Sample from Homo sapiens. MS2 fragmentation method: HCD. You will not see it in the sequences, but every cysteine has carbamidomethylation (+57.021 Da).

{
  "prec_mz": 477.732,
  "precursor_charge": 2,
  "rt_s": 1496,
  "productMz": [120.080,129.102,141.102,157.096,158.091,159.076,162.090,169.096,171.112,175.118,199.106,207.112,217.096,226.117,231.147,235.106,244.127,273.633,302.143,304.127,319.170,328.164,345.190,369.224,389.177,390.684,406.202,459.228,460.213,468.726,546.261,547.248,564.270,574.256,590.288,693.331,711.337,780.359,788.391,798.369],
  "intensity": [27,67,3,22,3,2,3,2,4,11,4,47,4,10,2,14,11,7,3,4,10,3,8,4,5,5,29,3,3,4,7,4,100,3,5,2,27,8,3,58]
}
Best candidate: GVSFSASGSR
Match confidence: confident
Lower-ranked matches: nothing close
Calculated monoisotopic mass: 953.4567 Da
Share of listed intensity explained: 90%
Bonds covered: 6 of 9
Protein: Actin-related protein 2/3 complex subunit 1A (ARPC1A, Q92747)
Residues: 209-218
Organism: Homo sapiens
Precursor neutral mass: 953.449 Da
Order not shown by the fragments: G1-V2, S5-A6, G8-S9
Labelled peaks: 120.08 = immonium F, 129.10 = a2, 157.10 = b2, 158.09 = y1-NH3, 159.08 = int. SA, 175.12 = y1, 207.11 = int. SF-CO, 217.10 = int. SF-H2O, 226.12 = b3-H2O, 235.11 = int. SF, 244.13 = b3, 273.63 = y6-H2O^2+, 302.14 = y3-NH3, 319.17 = y3, 389.18 = y4-NH3, 390.68 = y8-H2O^2+, 406.20 = y4, 459.23 = y5-H2O, 460.21 = b5-H2O, 468.73 = prec-H2O^2+, 546.26 = y6-H2O, 547.25 = y6-NH3, 564.27 = y6, 693.33 = y7-H2O, 711.34 = y7, 798.37 = y8